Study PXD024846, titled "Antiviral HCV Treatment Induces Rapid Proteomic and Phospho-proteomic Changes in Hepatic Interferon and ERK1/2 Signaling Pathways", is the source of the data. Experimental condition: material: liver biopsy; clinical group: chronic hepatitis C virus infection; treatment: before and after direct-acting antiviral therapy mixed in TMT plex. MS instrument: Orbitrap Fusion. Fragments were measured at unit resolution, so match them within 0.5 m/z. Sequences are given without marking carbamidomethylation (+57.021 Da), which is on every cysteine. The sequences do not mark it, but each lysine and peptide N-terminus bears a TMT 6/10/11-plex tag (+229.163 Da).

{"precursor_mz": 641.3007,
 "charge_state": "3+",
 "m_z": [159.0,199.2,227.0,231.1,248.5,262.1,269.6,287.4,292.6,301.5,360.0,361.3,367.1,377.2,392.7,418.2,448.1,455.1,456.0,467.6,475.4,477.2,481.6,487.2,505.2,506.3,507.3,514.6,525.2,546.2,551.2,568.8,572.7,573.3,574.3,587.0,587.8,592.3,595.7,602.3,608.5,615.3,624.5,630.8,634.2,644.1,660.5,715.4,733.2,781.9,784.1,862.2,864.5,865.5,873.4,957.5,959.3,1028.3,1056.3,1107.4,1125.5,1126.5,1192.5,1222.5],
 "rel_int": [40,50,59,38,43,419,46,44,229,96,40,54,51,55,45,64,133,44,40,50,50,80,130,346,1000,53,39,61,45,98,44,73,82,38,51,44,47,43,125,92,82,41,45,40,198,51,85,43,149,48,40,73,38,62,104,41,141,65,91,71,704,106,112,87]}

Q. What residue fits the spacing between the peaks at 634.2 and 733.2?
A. The difference is 99.0, which corresponds to valine (V), residue mass 99.1.

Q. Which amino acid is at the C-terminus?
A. R (arginine).

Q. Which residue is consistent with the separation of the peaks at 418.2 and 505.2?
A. A gap of 87.0 fits serine (S), residue mass 87.0.

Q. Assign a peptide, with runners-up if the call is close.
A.
- STSPPPS(ph)PEVWADSR, probability 98%

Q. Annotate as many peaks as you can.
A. 159.0: W immonium, 262.1: y2, 301.5: b4^2+, 360.0: y3-NH3, 367.1: y6^2+, 377.2: y3, 418.2: b2, 448.1: y4, 477.2: a3, 481.6: b8-H3PO4^2+, 487.2: b3-H2O, 505.2: b3, 506.3: b3 isotope, 514.6: y9-H3PO4^2+, 546.2: b9-H3PO4^2+, 595.7: b10-H3PO4^2+ or b9^2+, 602.3: b4, 608.5: precursor-H3PO4^3+, 634.2: y5, 660.5: y12-H3PO4^2+ or y11^2+, 733.2: y6, 781.9: b13-H3PO4^2+, 862.2: y7, 959.3: y8, 1028.3: y9-H3PO4, 1125.5: y10-H3PO4, 1126.5: y10-H3PO4 isotope, 1222.5: y11-H3PO4

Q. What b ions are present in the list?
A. b2, b3 and b4.